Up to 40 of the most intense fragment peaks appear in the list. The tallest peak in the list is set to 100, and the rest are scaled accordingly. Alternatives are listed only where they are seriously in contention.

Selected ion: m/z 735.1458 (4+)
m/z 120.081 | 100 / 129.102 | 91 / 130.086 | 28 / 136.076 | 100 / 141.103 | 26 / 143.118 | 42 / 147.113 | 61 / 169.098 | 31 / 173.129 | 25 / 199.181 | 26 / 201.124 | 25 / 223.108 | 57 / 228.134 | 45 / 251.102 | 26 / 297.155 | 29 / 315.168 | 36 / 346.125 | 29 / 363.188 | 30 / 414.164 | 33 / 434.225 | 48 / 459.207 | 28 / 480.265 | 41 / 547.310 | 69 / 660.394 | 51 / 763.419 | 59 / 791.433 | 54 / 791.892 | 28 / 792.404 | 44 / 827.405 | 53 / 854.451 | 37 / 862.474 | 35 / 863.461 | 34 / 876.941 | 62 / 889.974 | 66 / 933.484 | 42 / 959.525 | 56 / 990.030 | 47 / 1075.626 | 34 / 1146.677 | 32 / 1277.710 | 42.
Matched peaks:
ion	m/z
F immonium	120.081
Y immonium	136.076
y1-H2O	129.102
y5	547.310
b15 2+	876.941
y1	147.113
a2	223.108
y9	959.525
y7	791.433
b14 2+	827.405
y6	660.394
y4	434.225
b17 2+	990.030
internal-NI	228.134
b16 2+	933.484
y9 2+	480.265
y8	862.474
b3	414.164
internal-PA	169.098
y3	363.188
y1-NH3	130.086
b13 2+	791.892
internal-PA-CO	141.103
b2	251.102
Hits:
  SYYFIGKDNIPFHAVILPAMLLASEK (confidence 99%)
Precursor error: +1.0 ppm | Bond coverage: 14 of 25 | Order not fixed by the main ion series: S1-Y2, F4-H13, S24-E25

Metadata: Sample details: organism: Metallosphaera javensis; material: whole cells; treatment: none (host monoculture). Digested with trypsin. Measured on Orbitrap Exploris 480 (HCD).